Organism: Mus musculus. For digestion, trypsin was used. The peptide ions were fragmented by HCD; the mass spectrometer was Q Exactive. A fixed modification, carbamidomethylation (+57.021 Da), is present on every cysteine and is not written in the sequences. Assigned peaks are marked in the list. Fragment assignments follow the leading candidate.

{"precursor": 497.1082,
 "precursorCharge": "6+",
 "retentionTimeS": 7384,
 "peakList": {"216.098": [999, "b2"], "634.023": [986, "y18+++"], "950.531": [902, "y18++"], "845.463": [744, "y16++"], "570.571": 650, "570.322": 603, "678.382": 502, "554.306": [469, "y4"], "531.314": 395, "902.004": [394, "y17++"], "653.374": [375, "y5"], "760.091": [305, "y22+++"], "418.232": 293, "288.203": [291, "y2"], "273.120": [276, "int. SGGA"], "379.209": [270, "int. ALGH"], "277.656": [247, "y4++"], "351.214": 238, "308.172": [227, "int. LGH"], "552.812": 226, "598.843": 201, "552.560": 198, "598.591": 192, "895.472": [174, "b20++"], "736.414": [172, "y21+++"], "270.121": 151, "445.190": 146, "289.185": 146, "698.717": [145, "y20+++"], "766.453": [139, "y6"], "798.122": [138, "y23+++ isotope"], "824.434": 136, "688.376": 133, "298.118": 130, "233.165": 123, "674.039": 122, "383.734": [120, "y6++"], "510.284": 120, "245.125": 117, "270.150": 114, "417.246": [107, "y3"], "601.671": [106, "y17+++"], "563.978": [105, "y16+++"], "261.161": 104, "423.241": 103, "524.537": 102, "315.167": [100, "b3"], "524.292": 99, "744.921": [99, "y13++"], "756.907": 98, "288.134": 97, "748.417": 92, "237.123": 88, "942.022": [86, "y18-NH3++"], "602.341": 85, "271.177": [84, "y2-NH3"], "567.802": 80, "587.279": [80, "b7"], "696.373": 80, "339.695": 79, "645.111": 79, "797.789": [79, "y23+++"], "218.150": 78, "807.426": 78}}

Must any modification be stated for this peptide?
No, there is none to report.

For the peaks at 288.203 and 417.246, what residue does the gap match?
The residue matching the gap of 129.043 is glutamate (E), residue mass 129.043.

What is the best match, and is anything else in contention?
TNVSGGAIALGHPLGGSGSRITAHLVHELR (high)
Another precursor seems to contribute: EWFLEAAK (2+), giving y2 218.150, y3 289.185, y4 418.232, y5 531.314, y6 678.382